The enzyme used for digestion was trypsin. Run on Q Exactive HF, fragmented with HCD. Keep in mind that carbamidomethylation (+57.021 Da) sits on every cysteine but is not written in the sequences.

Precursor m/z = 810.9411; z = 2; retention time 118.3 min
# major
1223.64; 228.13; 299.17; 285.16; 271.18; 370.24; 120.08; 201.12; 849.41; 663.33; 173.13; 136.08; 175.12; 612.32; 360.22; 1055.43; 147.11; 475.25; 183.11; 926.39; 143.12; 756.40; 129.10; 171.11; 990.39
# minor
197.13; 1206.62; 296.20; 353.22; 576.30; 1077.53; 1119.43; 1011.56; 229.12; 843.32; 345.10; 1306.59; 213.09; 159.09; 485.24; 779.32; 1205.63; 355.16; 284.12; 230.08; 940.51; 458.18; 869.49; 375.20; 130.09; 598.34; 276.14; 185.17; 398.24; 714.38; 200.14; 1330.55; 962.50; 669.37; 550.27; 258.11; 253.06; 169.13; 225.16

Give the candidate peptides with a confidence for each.
GIGAVPDAALSALSNHK
Estimated probability: 0.99
Could also be: none found

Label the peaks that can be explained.
y1-H2O at 129.10; y1-NH3 at 130.09; a2 at 143.12; y1 at 147.11; b2 at 171.11; a3 at 200.14; b3 at 228.13; a4 at 271.18; int PDA at 284.12; b4 at 299.17; int PDAA at 355.16; a5 at 370.24; b5 at 398.24; y4 at 485.24; y5 at 598.34; y12(2+) at 612.32; y6 at 669.37; y7 at 756.40; y8 at 869.49; y9 at 940.51; y10 at 1011.56; y12-H2O at 1205.63; y12-NH3 at 1206.62; y12 at 1223.64

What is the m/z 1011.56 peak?
Identity of m/z 1011.56: y10 - the last 10 residues (AALSALSNHK), charge 1+.

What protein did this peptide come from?
Acetyl-CoA hydrolase (acer-1, Q18599, Caenorhabditis elegans), residues 249 to 265.